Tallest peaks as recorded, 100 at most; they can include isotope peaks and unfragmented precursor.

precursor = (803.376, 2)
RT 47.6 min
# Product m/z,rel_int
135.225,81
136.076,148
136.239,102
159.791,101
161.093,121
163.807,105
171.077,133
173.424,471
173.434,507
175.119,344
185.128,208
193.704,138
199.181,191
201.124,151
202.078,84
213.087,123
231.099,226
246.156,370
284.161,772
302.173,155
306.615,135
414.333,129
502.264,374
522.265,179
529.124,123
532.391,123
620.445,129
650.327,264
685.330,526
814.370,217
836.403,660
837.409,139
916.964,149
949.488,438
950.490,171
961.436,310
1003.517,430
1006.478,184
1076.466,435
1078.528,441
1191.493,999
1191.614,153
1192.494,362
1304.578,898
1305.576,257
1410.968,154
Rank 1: TSILDDFEFYEAR (0.98)
Calculated monoisotopic mass: 1604.7359 Da; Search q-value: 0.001; Observed mass: 1604.737 Da; Order not fixed by the main ion series: T1-I3, F9-E11
Assigned peaks: 175.119 y1, 246.156 y2, 685.330 y5, 814.370 y6, 961.436 y7, 1076.466 y8, 1191.493 y9, 1304.578 y10, 302.173 b3, 171.077 b2-H2O, 284.161 b3-H2O, 161.093 a2, 201.124 internal SI, 136.076 immonium Y, 1192.494 y9 isotope, 1305.576 y10 isotope

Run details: Enzyme used for proteolysis: trypsin. Spectra from Orbitrap Fusion, fragmentation method HCD.